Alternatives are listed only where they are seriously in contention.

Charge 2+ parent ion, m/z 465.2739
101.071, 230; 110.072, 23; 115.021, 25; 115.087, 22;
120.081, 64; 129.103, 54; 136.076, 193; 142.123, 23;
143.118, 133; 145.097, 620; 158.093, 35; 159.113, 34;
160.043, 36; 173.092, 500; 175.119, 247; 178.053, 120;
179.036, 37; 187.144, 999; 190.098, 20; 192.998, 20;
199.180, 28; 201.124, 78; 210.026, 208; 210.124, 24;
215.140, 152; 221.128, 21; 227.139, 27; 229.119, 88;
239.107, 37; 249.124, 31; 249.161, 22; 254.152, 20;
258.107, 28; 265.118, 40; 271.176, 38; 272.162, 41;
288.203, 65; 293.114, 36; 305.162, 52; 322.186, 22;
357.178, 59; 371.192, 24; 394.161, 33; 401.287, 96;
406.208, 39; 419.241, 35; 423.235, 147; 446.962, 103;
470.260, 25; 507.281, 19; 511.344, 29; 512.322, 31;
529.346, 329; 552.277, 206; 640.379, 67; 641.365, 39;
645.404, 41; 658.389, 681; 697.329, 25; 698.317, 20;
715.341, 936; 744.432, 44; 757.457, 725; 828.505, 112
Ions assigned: 175.119 -> y1 +R, 288.203 -> y2 +L, 401.287 -> y3 +I, 529.346 -> y4 +Q, 658.389 -> y5 +E, 757.457 -> y6 +V, 173.092 -> b2 +TA, 272.162 -> b3 +V, 158.093 -> y1-NH3, 271.176 -> y2-NH3, 512.322 -> y4-NH3, 640.379 -> y5-H2O, 641.365 -> y5-NH3, 254.152 -> b3-H2O, 145.097 -> a2, 201.124 -> VE-CO internal, 229.119 -> VE internal, 258.107 -> EQ internal, 357.178 -> VEQ internal, 371.192 -> EQI internal, 470.260 -> VEQI internal, 101.071 -> Q immonium
Potential peptides:
  TAVEQILR (prob. 99%)
PTMs: none
Molecular formula: C40H72N12O13
Theoretical neutral mass: 928.5342 Da
Mass error: -1.0 ppm
Intensity explained: 49%
Cleavages seen: 6 of 7
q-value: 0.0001

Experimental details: Protease used: trypsin. Note that the data were acquired on Q Exactive with HCD fragmentation.